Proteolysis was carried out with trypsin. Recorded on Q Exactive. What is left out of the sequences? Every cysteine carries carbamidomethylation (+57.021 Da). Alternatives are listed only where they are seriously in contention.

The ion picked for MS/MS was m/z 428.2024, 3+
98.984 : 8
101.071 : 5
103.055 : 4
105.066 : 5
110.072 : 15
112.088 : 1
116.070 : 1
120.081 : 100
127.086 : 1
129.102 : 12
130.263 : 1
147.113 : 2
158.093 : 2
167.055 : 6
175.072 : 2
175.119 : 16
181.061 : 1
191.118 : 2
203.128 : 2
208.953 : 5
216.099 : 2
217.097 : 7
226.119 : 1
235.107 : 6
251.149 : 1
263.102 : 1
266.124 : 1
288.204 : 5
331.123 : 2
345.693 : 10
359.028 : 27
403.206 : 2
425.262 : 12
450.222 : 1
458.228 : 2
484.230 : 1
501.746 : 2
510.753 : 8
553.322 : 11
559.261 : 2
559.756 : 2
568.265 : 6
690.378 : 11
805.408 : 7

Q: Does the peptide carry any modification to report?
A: No, nothing to report.

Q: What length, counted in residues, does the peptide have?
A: Residue count: 10.

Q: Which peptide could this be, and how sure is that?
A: FDSQDHQHLR
Posterior probability: 99%

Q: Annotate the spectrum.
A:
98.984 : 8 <none>
101.071 : 5 <imm(Q)>
103.055 : 4 <none>
105.066 : 5 <none>
110.072 : 15 <imm(H)>
112.088 : 1 <imm(R-NH3)>
116.070 : 1 <none>
120.081 : 100 <imm(F)>
127.086 : 1 <none>
129.102 : 12 <none>
130.263 : 1 <none>
147.113 : 2 <none>
158.093 : 2 <y1-NH3>
167.055 : 6 <none>
175.072 : 2 <none>
175.119 : 16 <y1>
181.061 : 1 <none>
191.118 : 2 <none>
203.128 : 2 <none>
208.953 : 5 <none>
216.099 : 2 <internal SQ>
217.097 : 7 <none>
226.119 : 1 <none>
235.107 : 6 <a2>
251.149 : 1 <internal HL>
263.102 : 1 <b2>
266.124 : 1 <internal HQ>
288.204 : 5 <y2>
331.123 : 2 <internal DSQ>
345.693 : 10 <y5++>
359.028 : 27 <none>
403.206 : 2 <y6++>
425.262 : 12 <y3>
450.222 : 1 <none>
458.228 : 2 <y7-H2O++>
484.230 : 1 <none>
501.746 : 2 <y8-H2O++>
510.753 : 8 <y8++>
553.322 : 11 <y4>
559.261 : 2 <y9-H2O++>
559.756 : 2 <y9-NH3++>
568.265 : 6 <y9++>
690.378 : 11 <y5>
805.408 : 7 <y6>